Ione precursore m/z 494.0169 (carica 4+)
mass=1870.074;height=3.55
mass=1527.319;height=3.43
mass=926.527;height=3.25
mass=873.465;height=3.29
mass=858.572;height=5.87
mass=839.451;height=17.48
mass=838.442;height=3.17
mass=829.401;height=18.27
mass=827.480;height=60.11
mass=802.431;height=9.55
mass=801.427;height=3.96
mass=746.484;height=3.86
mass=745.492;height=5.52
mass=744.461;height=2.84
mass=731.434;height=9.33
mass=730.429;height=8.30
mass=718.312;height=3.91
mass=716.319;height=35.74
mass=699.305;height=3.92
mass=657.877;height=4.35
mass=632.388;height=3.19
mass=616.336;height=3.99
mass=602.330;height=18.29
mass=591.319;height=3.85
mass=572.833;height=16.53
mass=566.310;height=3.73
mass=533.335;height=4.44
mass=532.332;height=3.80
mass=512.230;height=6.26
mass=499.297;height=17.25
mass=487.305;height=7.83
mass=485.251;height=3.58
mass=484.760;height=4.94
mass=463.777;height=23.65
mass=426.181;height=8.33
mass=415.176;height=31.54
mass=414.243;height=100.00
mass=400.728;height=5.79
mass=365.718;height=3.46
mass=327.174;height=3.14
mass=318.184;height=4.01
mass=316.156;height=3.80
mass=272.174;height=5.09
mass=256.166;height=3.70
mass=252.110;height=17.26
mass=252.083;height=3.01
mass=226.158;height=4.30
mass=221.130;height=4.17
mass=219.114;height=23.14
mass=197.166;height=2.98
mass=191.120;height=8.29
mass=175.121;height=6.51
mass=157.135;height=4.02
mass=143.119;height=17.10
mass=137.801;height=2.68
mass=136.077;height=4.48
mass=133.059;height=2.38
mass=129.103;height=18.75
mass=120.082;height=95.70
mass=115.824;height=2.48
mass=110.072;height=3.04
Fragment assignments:
| m/z | ion |
|---|---|
| 110.072 | Imm-H |
| 120.082 | Imm-F |
| 136.077 | Imm-Y |
| 175.121 | y1 |
| 191.120 | FA-CO internal |
| 219.114 | FA internal |
| 226.158 | PK internal |
| 252.110 | b2 |
| 318.184 | FGL internal |
| 365.718 | y6^2 |
| 414.243 | y7^2 |
| 415.176 | b3 |
| 463.777 | y8^2 |
| 487.305 | y4 |
| 499.297 | y9^2 |
| 512.230 | b4 |
| 572.833 | y10^2 |
| 602.330 | y5 |
| 657.877 | y12^2 |
| 716.319 | b6 |
| 730.429 | y6 |
| 827.480 | y7 |
| 829.401 | b7 |
Match: NHYPFGLFAVPKDNVVR (confidence 0.99)
Modified residues: none; Molecular formula: C93H137N25O23; Precursor error: +3.3 ppm; Intensity explained: 72%; From protein: Phenylacetate-coenzyme A ligase (C3Y92_11740, A0A4P6HLJ0); Protein positions: 70-86; Residues the ladder does not order: N1-H2, N14-V16

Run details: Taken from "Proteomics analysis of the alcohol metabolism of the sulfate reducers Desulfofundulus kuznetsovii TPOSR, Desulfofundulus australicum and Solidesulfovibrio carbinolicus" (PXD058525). Experimental condition: material: cells; genotype: wild type; treatment: electron donor: ethanol; dose: 20 mM; medium: sulfate basal medium with cobalt and vitamin B12; time: mid-exponential phase. Digested with trypsin. Data were collected with HCD fragmentation on Orbitrap Exploris 480.